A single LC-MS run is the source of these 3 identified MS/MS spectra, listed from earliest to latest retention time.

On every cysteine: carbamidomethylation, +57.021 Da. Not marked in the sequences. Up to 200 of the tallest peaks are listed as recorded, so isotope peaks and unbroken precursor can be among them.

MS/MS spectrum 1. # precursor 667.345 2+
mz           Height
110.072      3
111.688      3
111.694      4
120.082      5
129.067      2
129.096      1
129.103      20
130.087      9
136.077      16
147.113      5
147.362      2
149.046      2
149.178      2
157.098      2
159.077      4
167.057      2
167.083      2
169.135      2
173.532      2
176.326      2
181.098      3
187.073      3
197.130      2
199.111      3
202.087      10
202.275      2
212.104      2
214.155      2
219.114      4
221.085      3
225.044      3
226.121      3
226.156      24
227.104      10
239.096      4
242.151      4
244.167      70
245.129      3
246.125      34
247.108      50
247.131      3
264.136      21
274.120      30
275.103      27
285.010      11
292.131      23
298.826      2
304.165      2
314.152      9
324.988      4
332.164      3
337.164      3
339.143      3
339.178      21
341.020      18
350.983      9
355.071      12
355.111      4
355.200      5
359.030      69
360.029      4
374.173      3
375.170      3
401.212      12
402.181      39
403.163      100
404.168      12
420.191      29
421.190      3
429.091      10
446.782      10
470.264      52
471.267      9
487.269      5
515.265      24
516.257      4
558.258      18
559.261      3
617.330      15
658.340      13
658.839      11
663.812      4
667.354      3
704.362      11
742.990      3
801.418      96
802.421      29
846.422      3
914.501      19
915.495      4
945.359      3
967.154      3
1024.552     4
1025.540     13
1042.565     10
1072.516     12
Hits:
1. QYQLPSFPEPK, 0.99
Bond coverage: 8 of 10; Protein's organism: Homo sapiens
Peak identities: y1 at 147.11 | y2 at 244.17 | y4 at 470.26 | y5 at 617.33 | y6 at 704.36 | y7 at 801.42 | y7++ at 401.21 | y8 at 914.50 | y9 at 1042.57 | b2 at 292.13 | b3 at 420.19 | y1-H2O at 129.10 | y1-NH3 at 130.09 | y2-H2O at 226.16 | y3-H2O at 355.20 | y9-H2O at 1024.55 | y9-NH3 at 1025.54 | b2-H2O at 274.12 | b2-NH3 at 275.10 | b3-H2O at 402.18 | b3-NH3 at 403.16 | b4-H2O at 515.27 | b7-H2O at 846.42 | b9-H2O at 1072.52 | a2 at 264.14 | prec-H2O++ at 658.34 | internal QL-CO at 214.16 | internal PE at 227.10 | internal QL at 242.15 | internal FP at 245.13 | internal PSF-H2O at 314.15 | internal PSF at 332.16 | internal FPE at 374.17 | internal PSFPE at 558.26 | immonium F at 120.08 | immonium Y at 136.08 | b3-NH3 isotope at 404.17 | y4 isotope at 471.27 | internal PSFPE isotope at 559.26 | prec-H2O++ isotope at 658.84 | y7 isotope at 802.42

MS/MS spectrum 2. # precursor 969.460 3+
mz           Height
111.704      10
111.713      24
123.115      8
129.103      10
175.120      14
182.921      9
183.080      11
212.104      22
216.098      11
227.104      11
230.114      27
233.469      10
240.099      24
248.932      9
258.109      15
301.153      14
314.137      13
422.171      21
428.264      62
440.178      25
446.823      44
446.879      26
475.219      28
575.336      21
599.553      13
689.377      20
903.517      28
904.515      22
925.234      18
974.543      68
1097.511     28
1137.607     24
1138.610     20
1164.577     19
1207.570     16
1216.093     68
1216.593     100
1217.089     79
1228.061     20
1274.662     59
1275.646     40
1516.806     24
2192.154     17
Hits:
1. SSTQAPESQESQEELHYATLNFPGVR at M+1, 0.85
Bond coverage: 10 of 25; Protein's organism: Homo sapiens
Peak identities: y1 at 175.12 | y4 at 428.26 | y5 at 575.34 | y6 at 689.38 | y8 at 903.52 | y9 at 974.54 | y10 at 1137.61 | y11 at 1274.66 | y13 at 1516.81 | y21++ at 1216.09 | b5 at 475.22 | y21-NH3++ at 1207.57 | b3-H2O at 258.11 | internal TQ-H2O at 212.10 | internal SQ at 216.10 | internal PE at 227.10 | internal TQ at 230.11 | internal TQA at 301.15 | internal PES at 314.14 | y8 isotope at 904.52 | y10 isotope at 1138.61 | y21++ isotope at 1216.59 | y21++ 2nd isotope at 1217.09

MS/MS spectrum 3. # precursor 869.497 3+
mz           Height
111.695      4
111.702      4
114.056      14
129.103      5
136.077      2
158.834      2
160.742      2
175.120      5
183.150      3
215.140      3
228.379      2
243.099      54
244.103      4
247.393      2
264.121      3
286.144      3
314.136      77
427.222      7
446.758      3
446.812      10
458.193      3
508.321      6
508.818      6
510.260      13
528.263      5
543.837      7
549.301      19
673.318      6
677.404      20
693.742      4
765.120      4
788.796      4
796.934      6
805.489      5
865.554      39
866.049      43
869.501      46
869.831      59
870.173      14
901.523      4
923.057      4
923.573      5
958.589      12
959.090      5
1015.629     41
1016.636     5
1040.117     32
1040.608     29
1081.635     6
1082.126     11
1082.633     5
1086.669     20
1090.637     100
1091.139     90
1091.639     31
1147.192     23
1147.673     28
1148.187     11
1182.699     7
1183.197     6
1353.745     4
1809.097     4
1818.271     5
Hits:
1. (+42.01)-AEAITYADLRFVKAPLKKSISSR, 0.99
Bond coverage: 14 of 22; Protein's organism: Homo sapiens
Peak identities: y1 at 175.12 | y5 at 549.30 | y6 at 677.40 | y7 at 805.49 | y9 at 1015.63 | y9++ at 508.32 | y10 at 1086.67 | y10++ at 543.84 | y15++ at 865.55 | y16++ at 923.06 | y17++ at 958.59 | y18++ at 1040.12 | y19++ at 1090.64 | y20++ at 1147.19 | y20+++ at 765.12 | y21++ at 1182.70 | y21+++ at 788.80 | b1 at 114.06 | b2 at 243.10 | b3 at 314.14 | b4 at 427.22 | b5 at 528.26 | y19-H2O++ at 1081.64 | y19-NH3++ at 1082.13 | b5-H2O at 510.26 | b6-H2O at 673.32 | a3 at 286.14 | prec+++ at 869.50 | internal IT at 215.14 | immonium Y at 136.08 | b2 isotope at 244.10 | y9++ isotope at 508.82 | y15++ isotope at 866.05 | prec+++ isotope at 869.83 | prec+++ 2nd isotope at 870.17 | y17++ isotope at 959.09 | y9 isotope at 1016.64 | y19-NH3++ isotope at 1082.63 | y19++ isotope at 1091.14 | y19++ 2nd isotope at 1091.64 | y21++ isotope at 1183.20

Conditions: The sample derives from Homo sapiens. Cleaved with trypsin. Fragmentation type: HCD.